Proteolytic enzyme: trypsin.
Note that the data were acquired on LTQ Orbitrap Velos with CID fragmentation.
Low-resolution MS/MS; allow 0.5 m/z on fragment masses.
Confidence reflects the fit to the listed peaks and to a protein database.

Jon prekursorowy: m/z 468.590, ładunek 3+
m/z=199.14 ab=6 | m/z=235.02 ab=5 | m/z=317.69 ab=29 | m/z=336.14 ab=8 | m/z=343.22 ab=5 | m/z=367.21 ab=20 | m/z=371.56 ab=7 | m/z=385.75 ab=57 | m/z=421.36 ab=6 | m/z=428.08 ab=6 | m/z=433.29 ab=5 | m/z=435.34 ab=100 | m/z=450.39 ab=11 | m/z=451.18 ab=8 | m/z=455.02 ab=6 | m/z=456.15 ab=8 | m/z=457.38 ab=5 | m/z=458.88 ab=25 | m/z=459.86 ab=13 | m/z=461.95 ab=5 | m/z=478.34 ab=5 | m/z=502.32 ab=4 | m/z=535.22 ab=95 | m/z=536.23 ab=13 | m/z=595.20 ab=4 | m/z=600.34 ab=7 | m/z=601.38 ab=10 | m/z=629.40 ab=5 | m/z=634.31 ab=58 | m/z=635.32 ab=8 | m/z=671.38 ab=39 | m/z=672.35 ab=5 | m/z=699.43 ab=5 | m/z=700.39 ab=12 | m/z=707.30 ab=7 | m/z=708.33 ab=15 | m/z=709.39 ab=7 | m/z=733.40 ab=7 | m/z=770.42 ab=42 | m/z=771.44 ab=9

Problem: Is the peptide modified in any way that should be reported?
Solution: No.

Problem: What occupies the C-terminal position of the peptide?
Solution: Lysine, i.e. K.

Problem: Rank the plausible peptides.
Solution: TIKGEAAVVGEMAK, probability 0.99

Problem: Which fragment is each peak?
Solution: 478.34 y4; 535.22 y5; 634.31 y6; 317.69 y6²⁺; 733.40 y7; 367.21 y7²⁺; 343.22 b3; 600.34 b6; 671.38 b7; 336.14 b7²⁺; 770.42 b8; 385.75 b8²⁺; 435.34 b9²⁺; 629.40 b13²⁺; 536.23 y5 M+1; 635.32 y6 M+1; 672.35 b7 M+1; 771.44 b8 M+1

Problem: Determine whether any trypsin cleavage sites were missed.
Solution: The enzyme failed to cut after K3, giving a count of 1.

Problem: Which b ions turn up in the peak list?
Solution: b3, b6, b7, b8, b9 and b13.

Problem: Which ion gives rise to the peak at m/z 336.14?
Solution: It is b7²⁺ at m/z 336.14: the first 7 residues (TIKGEAA), charge 2+.